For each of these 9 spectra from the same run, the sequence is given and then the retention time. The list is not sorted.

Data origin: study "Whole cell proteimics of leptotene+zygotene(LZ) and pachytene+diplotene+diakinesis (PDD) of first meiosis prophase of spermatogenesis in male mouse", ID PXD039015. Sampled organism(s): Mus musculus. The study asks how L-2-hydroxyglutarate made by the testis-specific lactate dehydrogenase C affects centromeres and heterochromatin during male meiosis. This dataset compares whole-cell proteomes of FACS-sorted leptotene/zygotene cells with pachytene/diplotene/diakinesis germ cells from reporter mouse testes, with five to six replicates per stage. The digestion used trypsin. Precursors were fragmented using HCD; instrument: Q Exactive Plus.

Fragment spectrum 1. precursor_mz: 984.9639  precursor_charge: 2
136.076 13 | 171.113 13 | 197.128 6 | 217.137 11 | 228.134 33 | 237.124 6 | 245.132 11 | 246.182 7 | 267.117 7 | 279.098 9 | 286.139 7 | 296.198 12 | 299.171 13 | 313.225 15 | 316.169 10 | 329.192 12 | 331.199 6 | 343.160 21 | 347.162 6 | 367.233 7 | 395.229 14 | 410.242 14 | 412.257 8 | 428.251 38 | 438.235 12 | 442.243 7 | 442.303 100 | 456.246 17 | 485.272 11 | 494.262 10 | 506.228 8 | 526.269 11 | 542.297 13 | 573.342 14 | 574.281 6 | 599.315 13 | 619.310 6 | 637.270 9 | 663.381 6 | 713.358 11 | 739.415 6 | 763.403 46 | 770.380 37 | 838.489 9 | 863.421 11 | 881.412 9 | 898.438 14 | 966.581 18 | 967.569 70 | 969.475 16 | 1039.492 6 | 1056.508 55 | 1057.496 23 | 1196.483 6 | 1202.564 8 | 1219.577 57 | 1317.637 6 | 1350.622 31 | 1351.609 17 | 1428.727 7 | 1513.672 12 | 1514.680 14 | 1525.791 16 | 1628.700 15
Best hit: LGGLDYMYSAQGNGGGPPSK
Reliability: very strong, 99%
Identified fragments:
Imm-Y 136.076
b2 171.113
b3 228.134
DY internal 279.098
GLD internal 286.139
y3 331.199
GGLD internal 343.160
y4-H2O 410.242
y4 428.251
b5-H2O 438.235
b5 456.246
y5 485.272
y6 542.297
y7 599.315
b6 619.310
y8 713.358
y9 770.380
y10-NH3 881.412
y10 898.438
y11 969.475
y12 1056.508
y13 1219.577
y14 1350.622
y15 1513.672
y15+i 1514.680
y16 1628.700
Recorded at 98.4 min

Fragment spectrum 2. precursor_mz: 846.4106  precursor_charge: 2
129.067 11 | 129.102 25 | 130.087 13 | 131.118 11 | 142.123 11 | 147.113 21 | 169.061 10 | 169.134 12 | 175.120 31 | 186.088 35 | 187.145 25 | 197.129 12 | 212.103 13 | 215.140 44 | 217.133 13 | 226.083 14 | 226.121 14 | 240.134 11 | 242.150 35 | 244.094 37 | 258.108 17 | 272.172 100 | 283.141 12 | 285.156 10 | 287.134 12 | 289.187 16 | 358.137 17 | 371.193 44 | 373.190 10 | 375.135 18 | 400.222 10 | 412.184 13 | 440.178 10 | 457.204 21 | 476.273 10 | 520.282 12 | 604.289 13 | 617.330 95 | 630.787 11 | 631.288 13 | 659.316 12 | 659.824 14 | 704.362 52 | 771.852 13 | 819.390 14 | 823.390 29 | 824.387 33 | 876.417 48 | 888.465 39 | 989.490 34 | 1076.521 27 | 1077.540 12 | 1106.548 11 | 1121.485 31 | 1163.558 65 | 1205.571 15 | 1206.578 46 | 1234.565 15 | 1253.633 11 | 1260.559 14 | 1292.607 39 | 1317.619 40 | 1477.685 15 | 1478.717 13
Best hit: LTGQESSLGDSPPFEK
Reliability: very strong, 99%
Identified fragments:
y1-H2O 129.102
y1-NH3 130.087
y1 147.113
a2 187.145
b2-H2O 197.129
b2 215.140
TGQ internal 287.134
b4 400.222
y4 520.282
y5 617.330
y6 704.362
y7 819.390
y8 876.417
y9 989.490
y10 1076.521
y11 1163.558
y12 1292.607
y14 1477.685
Recorded at 90.5 min

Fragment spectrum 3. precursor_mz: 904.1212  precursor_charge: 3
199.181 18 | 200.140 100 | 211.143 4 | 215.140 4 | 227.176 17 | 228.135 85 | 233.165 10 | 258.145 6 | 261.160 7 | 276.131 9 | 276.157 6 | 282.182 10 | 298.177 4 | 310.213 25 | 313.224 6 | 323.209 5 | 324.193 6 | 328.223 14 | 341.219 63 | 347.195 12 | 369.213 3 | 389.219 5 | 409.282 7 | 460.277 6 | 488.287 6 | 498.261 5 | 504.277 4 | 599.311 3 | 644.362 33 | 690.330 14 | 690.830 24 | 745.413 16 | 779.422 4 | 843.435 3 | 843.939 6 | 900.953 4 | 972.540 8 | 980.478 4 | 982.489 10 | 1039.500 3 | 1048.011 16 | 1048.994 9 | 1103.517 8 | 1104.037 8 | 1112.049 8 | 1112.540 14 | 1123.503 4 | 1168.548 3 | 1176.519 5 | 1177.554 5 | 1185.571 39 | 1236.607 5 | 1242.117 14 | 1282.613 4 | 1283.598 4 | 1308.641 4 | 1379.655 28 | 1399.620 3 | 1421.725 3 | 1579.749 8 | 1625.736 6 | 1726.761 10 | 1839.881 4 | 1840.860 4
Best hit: NLIFQMYDEGEREINITPSLAEK
Reliability: very strong, 99%
Identified fragments:
LI-CO internal 199.181
a2 200.140
IT internal 215.140
LI internal 227.176
b2 228.135
IF-CO internal 233.165
y2-H2O 258.145
IF internal 261.160
y2 276.157
PSL internal 298.177
a3 313.224
b3-H2O 323.209
b3-NH3 324.193
b3 341.219
y3 347.195
PSLA internal 369.213
IFQ internal 389.219
y4 460.277
b4 488.287
PSLAE internal 498.261
b5-NH3 599.311
y6 644.362
y7 745.413
y15²⁺ 843.435
y15²⁺+i 843.939
y16²⁺ 900.953
y9 972.540
y17²⁺ 982.489
y18-NH3²⁺ 1039.500
y18²⁺ 1048.011
y19-NH3²⁺ 1103.517
y19²⁺ 1112.049
y20²⁺ 1185.571
y21²⁺ 1242.117
b22²⁺ 1282.613
b13 1625.736
Recorded at 126.4 min

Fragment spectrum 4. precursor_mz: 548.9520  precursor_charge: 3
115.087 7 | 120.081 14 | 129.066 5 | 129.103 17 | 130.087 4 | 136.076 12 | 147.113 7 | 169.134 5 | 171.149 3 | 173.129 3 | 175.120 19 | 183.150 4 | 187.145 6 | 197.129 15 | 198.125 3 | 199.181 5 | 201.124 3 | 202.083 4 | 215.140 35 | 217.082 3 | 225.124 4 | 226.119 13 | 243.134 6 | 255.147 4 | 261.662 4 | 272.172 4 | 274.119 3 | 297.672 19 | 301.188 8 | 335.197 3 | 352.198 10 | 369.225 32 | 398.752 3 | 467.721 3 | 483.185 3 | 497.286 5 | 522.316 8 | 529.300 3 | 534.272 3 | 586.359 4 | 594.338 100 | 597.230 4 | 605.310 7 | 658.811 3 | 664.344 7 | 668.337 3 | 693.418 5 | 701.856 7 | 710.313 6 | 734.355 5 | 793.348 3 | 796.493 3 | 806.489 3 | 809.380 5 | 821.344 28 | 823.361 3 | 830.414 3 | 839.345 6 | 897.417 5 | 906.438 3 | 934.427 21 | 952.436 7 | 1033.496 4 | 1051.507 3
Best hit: EISEEHNLVPQPPR
Reliability: very strong, 99%
Identified fragments:
VP-CO internal 169.134
IS-CO internal 173.129
y1 175.120
VP internal 197.129
PQ-CO internal 198.125
IS internal 201.124
a2 215.140
SE internal 217.082
b2-H2O 225.124
PQ internal 226.119
b2 243.134
y2-NH3 255.147
y2 272.172
y5²⁺ 297.672
y3-NH3 352.198
y3 369.225
b8-H2O²⁺ 467.721
SEEH internal 483.185
y4 497.286
y9²⁺ 529.300
y5 594.338
y12²⁺ 701.856
y7 806.489
b7-H2O 821.344
b8-H2O 934.427
b8 952.436
b9-H2O 1033.496
b9 1051.507
Recorded at 82.0 min

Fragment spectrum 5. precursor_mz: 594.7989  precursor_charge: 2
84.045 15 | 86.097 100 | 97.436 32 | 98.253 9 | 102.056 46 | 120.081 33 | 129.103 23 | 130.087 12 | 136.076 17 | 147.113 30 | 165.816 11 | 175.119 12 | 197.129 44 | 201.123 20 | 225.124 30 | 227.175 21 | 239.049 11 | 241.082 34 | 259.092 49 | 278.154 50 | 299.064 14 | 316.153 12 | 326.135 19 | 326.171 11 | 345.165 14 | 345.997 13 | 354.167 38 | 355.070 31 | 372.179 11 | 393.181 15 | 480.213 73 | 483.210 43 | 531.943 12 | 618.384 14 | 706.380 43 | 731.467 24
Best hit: (pyro)-QLEELLSDMK
Reliability: very strong, 99%
Identified fragments:
a1 84.045
Imm-L/I 86.097
Imm-E 102.056
y1-H2O 129.103
y1-NH3 130.087
y1 147.113
a2 197.129
LS internal 201.123
b2 225.124
LL internal 227.175
EE-H2O internal 241.082
EE internal 259.092
y2 278.154
LSD internal 316.153
a3 326.171
b3 354.167
LEE internal 372.179
y3 393.181
y4 480.213
b4 483.210
y6 706.380
Recorded at 144.8 min

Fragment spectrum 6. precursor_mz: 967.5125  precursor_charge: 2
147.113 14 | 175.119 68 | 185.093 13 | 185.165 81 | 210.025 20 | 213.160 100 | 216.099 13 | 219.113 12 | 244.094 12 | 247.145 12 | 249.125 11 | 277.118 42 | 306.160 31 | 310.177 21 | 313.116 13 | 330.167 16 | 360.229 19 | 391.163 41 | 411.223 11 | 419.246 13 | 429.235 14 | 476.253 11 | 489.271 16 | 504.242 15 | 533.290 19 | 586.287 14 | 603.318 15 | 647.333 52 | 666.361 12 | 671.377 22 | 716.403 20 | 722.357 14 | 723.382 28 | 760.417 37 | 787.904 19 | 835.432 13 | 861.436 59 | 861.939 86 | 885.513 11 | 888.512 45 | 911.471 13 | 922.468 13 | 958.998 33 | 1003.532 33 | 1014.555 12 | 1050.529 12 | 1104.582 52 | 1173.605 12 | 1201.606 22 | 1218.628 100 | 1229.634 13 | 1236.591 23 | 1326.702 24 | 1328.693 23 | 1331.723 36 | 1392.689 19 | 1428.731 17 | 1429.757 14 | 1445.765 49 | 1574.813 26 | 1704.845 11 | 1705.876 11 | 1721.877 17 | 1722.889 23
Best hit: LVFENLNTDKLNNIMR
Reliability: very strong, 99%
Identified fragments:
y1 175.119
a2 185.165
b2 213.160
NT internal 216.099
EN internal 244.094
VF internal 247.145
FE-CO internal 249.125
FE internal 277.118
y2 306.160
b3 360.229
FEN internal 391.163
y3 419.246
b4 489.271
y4 533.290
b5-NH3 586.287
b5 603.318
y5 647.333
y11²⁺ 666.361
b6 716.403
y12²⁺ 723.382
y6 760.417
y13²⁺ 787.904
y14²⁺ 861.436
y14²⁺+i 861.939
y7 888.512
precursor-NH3²⁺ 958.998
y8 1003.532
y9 1104.582
y10-NH3 1201.606
y10 1218.628
y11 1331.723
y12-NH3 1428.731
y12 1445.765
y13 1574.813
y14-NH3 1704.845
y14 1721.877
y14+i 1722.889
Recorded at 111.8 min

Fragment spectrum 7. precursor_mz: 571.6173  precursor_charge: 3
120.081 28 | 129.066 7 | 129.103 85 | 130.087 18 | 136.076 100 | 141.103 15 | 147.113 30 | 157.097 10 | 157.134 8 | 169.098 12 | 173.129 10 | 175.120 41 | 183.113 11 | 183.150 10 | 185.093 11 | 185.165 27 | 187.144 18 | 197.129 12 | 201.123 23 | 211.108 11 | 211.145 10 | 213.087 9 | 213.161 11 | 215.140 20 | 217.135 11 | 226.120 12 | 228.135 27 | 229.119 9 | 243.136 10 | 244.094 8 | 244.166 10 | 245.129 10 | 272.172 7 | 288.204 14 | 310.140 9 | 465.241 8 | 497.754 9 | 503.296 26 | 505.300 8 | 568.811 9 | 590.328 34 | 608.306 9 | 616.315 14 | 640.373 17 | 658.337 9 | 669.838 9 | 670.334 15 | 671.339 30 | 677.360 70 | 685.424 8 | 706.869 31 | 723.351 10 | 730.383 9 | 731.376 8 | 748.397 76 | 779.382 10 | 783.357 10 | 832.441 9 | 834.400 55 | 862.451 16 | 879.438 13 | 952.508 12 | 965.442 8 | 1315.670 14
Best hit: NKLEADYMASSSQLR
Reliability: strong, 95%
Identified fragments:
Imm-Y 136.076
y1 175.120
LE-CO internal 215.140
b2-NH3 226.120
LE internal 243.136
y2 288.204
y4 503.296
y5 590.328
b6 671.339
y6 677.360
y7-H2O 730.383
y7-NH3 731.376
y7 748.397
b7 834.400
y8 879.438
b8 965.442
Recorded at 82.7 min

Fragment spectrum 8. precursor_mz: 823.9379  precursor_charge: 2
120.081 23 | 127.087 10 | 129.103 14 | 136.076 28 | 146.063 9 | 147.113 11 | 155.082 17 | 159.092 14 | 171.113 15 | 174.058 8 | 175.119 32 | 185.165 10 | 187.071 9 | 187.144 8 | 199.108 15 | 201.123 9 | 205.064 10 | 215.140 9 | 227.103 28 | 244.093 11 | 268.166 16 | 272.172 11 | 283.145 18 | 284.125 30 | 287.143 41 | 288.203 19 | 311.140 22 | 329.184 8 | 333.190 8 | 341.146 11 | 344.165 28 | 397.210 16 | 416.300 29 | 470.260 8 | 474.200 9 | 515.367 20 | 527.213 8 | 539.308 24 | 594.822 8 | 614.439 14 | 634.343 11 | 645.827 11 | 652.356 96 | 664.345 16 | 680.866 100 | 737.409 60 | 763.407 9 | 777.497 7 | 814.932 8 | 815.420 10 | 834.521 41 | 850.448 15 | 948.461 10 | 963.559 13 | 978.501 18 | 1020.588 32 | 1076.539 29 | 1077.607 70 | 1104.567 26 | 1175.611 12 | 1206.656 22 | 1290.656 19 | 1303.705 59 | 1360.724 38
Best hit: (ac)-MLGPEGGEGYVVKLR
Reliability: very strong, 99%
Identified fragments:
GP-CO internal 127.087
Imm-Y 136.076
a1 146.063
GP internal 155.082
LG internal 171.113
b1 174.058
y1 175.119
EG internal 187.071
PE-CO internal 199.108
PE internal 227.103
EGG internal 244.093
LGP internal 268.166
GPE internal 284.125
b2 287.143
y2 288.203
GPEG internal 341.146
b3 344.165
LGPE internal 397.210
y3 416.300
y4 515.367
PEGGEG internal 527.213
y10²⁺ 539.308
y11-H2O²⁺ 594.822
y5 614.439
y12²⁺ 652.356
y13²⁺ 680.866
y14²⁺ 737.409
y6 777.497
precursor-H2O²⁺ 814.932
precursor-NH3²⁺ 815.420
y7 834.521
y8 963.559
y9 1020.588
y10 1077.607
y11 1206.656
y12 1303.705
y13 1360.724
Recorded at 114.6 min

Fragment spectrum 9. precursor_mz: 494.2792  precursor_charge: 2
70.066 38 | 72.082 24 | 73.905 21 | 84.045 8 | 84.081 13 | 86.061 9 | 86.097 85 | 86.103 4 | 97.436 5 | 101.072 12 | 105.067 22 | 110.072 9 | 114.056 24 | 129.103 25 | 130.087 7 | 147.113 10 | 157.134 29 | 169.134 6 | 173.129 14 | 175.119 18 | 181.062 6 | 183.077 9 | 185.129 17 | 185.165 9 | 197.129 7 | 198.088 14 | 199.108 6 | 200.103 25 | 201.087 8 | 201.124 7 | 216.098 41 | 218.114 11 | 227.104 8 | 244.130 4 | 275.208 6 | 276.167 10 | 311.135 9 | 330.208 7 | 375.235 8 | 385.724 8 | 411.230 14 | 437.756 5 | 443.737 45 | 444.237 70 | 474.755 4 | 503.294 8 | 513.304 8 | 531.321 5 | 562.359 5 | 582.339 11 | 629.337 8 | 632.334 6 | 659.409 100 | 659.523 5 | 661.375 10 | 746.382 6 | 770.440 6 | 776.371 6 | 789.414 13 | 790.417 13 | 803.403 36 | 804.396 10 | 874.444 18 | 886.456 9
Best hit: (ac)-ASQPSSLKK
Reliability: very strong, 99%
Identified fragments:
Imm-P 70.066
Imm-Q-NH3 84.045
Imm-K-NH3 84.081
a1 86.061
Imm-L/I 86.097
Imm-Q 101.072
b1 114.056
y1-H2O 129.103
y1-NH3 130.087
y1 147.113
b2-H2O 183.077
b2 201.087
y2 275.208
b3-H2O 311.135
y6²⁺ 330.208
y7-NH3²⁺ 385.724
y8²⁺ 437.756
PSSLK internal 513.304
y5 562.359
y6 659.409
y7-NH3 770.440
Recorded at 53.4 min